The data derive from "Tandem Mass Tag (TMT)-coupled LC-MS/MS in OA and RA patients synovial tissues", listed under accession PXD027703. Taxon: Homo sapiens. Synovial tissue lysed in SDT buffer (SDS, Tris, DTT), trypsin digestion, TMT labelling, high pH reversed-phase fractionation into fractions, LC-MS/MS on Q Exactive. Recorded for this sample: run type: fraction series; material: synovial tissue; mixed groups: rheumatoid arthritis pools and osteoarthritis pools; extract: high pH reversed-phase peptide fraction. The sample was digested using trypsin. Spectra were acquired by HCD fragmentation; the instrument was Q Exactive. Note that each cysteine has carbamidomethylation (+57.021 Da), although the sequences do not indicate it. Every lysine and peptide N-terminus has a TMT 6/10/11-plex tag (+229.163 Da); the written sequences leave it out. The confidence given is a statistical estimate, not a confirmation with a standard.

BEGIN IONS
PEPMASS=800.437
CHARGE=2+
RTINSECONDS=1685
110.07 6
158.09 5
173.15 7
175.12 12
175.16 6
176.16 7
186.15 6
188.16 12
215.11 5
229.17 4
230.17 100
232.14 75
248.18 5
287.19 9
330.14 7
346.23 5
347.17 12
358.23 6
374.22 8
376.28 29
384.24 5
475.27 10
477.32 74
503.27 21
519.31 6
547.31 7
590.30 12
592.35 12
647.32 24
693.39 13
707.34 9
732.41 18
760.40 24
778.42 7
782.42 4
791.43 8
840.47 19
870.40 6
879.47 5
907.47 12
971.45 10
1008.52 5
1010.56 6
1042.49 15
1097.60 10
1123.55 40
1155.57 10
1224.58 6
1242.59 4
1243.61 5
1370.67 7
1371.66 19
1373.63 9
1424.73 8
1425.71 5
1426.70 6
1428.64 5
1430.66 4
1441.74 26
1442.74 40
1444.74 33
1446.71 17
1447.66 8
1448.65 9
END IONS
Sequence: GSESGIFTN[Deamidated]TK [99%]
Mods: deamidation on N9; Formula: C64[13C]8H116N14[15N]2O24; Theoretical neutral mass: 1598.8557 Da; Explained intensity: 49%; Bonds covered: 10 of 10; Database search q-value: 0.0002; Stretches of unproven order: none
Matched peaks: 230.17 is cleaved tag; 287.19 is b1; 346.23 is a2; 374.22 is b2; 376.28 is y1; 475.27 is a3; 477.32 is y2; 503.27 is b3; 590.30 is b4; 592.35 is y3; 647.32 is b5; 693.39 is y4; 732.41 is a6; 760.40 is b6; 791.43 is p-H2O++; 840.47 is y5; 907.47 is b7; 1008.52 is b8; 1097.60 is y8; 1123.55 is b9; 1224.58 is b10